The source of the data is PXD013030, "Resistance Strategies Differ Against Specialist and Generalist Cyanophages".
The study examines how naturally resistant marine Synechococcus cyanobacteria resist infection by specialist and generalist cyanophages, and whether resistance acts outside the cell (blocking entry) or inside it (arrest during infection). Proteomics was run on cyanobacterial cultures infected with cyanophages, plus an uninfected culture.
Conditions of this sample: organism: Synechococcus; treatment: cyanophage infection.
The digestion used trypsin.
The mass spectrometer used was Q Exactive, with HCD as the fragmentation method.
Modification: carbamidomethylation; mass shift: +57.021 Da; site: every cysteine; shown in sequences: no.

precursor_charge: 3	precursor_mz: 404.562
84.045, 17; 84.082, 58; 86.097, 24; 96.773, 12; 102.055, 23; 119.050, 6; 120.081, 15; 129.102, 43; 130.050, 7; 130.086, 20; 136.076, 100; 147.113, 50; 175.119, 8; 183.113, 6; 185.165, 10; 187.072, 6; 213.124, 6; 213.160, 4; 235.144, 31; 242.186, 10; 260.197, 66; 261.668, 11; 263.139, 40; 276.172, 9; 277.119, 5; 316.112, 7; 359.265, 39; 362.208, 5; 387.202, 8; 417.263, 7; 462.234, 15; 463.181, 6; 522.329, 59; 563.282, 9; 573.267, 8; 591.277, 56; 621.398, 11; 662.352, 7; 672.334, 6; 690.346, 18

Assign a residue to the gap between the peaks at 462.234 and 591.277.
Peak-to-peak difference 129.043; matches glutamate (E), residue mass 129.043.

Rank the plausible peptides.
KFEGEVYVLK (0.99)

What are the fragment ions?
Y immonium 136.076 | y(2)+ 260.197 | y(4)+ 522.329 | K-NH3 immonium 84.082 | b(5)+ 591.277 | y(1)+ 147.113 | y(1)-H2O+ 129.102 | internal-VY 263.139 | y(3)+ 359.265 | internal-VY-CO 235.144 | L/I immonium 86.097 | E immonium 102.055 | y(1)-NH3+ 130.086 | b(6)+ 690.346 | E-H2O immonium 84.045 | b(4)+ 462.234 | F immonium 120.081 | y(4)++ 261.668 | y(5)+ 621.398 | internal-VL-CO 185.165 | y(2)-H2O+ 242.186 | a(5)+ 563.282 | b(2)+ 276.172 | b(3)-H2O+ 387.202 | b(5)-H2O+ 573.267 | internal-EGE 316.112 | a(6)+ 662.352 | b(6)-H2O+ 672.334 | internal-EG 187.072 | internal-FEGE 463.181 | internal-FE 277.119 | internal-VYV 362.208 | internal-VL 213.160

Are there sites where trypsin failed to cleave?
Number missed: 1, directly after K1.

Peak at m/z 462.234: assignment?
The peak at m/z 462.234 comes from b(4)+, that is, the first 4 residues (KFEG), charge 1+.

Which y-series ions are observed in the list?
y1, y2, y3, y4 and y5.

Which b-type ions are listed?
b2, b4, b5 and b6.